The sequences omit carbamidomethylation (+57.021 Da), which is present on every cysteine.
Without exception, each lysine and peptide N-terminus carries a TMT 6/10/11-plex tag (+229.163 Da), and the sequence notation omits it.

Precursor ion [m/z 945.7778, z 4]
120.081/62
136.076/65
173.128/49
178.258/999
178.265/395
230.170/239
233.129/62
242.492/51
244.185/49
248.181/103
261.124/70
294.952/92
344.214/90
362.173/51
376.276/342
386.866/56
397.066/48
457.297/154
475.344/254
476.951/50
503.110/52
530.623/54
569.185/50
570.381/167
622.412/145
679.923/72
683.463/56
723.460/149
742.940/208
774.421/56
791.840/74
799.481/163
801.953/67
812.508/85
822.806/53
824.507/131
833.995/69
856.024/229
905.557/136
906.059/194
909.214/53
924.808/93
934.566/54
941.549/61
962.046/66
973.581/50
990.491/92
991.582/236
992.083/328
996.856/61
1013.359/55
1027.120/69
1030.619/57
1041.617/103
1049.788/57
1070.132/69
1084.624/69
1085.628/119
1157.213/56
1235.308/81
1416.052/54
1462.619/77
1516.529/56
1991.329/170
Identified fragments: 376.276 [y1 +K]; 475.344 [y2 +V]; 622.412 [y3 +F]; 723.460 [y4 +T]; 824.507 [y5 +T]; 1084.624 [y7 +PY]; 344.214 [b1 +N]; 457.297 [b2 +I]; 570.381 [b3 +I]; 683.463 [b4 +L]; 812.508 [b5 +E]; 941.549 [b6 +E]; 742.940 [b9++ +GKE]; 799.481 [b10++ +I]; 856.024 [b11++ +L]; 905.557 [b12++ +V]; 991.582 [b14++ +GD]; 362.173 [internal PYT]; 120.081 [imm F]; 136.076 [imm Y]; 230.170 [cleaved tag]; 906.059 [b12++ isotope]; 992.083 [b14++ isotope]
Putative peptide: NIILEEGKEILVGDVGQTVDDPYTTFVK (confident)
PTMs: only the fixed ones; Mass error: -0.8 ppm; Intensity explained: 47%; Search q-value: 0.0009; Taxon: Cricetulus griseus; Measured neutral mass: 3779.082 Da; Order not fixed by the main ion series: G7-E9, G13-D14, V15-D21, P22-Y23

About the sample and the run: Sample: Cricetulus griseus. Experimental condition: tmt channels: CHO-K1-IgG cells, CHL-YN-IgG cells, lung tissue (triplicates); fraction: 23. Peptides were produced with trypsin as the protease. Instrument used: Orbitrap Fusion Lumos. Fragmentation used: HCD.